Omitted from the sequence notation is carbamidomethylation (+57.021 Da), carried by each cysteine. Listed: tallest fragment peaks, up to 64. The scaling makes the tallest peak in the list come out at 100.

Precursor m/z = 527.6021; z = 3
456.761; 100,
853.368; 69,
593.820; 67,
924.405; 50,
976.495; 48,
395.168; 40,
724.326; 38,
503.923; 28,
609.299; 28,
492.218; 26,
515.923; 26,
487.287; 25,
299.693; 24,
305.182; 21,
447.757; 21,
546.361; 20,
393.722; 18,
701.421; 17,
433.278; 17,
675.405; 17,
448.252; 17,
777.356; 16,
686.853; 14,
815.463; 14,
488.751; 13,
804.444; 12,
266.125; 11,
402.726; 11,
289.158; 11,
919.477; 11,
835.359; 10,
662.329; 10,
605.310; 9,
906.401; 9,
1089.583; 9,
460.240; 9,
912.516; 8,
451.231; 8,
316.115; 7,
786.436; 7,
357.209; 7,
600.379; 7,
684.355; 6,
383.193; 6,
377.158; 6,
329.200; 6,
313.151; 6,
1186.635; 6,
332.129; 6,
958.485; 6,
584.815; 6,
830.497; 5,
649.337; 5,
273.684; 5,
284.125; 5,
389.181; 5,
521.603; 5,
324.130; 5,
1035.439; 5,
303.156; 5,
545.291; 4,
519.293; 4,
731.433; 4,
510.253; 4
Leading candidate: AHGEPLGDEEIKGTK
Confidence in the match: confident
Alternative assignments: nothing close
Precursor error: +0.2 ppm
Matched intensity: 51%
Backbone bonds with an ion: 12 of 14
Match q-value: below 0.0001
Residues the ladder does not order: G13-K15
Interpreted peaks: 593.820 [y11++] | 976.495 [y9] | 395.168 [b4] | 503.923 [y14+++] | 492.218 [b5] | 305.182 [y3] | 546.361 [y5] | 393.722 [y7-H2O++] | 433.278 [y4] | 675.405 [y6] | 777.356 [b8] | 686.853 [y13++] | 488.751 [y9++] | 804.444 [y7] | 266.125 [b3] | 402.726 [y7++] | 919.477 [y8] | 662.329 [b7] | 605.310 [b6] | 906.401 [b9] | 1089.583 [y10] | 460.240 [y8++] | 451.231 [y8-H2O++] | 786.436 [y7-H2O] | 383.193 [int. PLGD] | 377.158 [b4-H2O] | 329.200 [y6-H2O++] | 1186.635 [y11] | 958.485 [y9-H2O] | 584.815 [y11-H2O++] | 649.337 [y12-H2O++] | 273.684 [y5++] | 284.125 [int. GEP] | 389.181 [b8++] | 521.603 [prec-H2O+++] | 324.130 [int. HGE] | 1035.439 [b10] | 303.156 [b6++] | 545.291 [y10++]
Another precursor seems to contribute: MAEDGTFER [z=2] - 332.129 [b3] | 609.299 [y5] | 724.326 [y6] | 853.368 [y7] | 924.405 [y8]

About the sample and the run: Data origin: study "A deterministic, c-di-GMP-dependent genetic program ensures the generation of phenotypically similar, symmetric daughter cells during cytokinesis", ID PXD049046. Source species: Myxococcus xanthus. Cleaved with trypsin. Spectra were recorded on Orbitrap Exploris 480 using HCD fragmentation.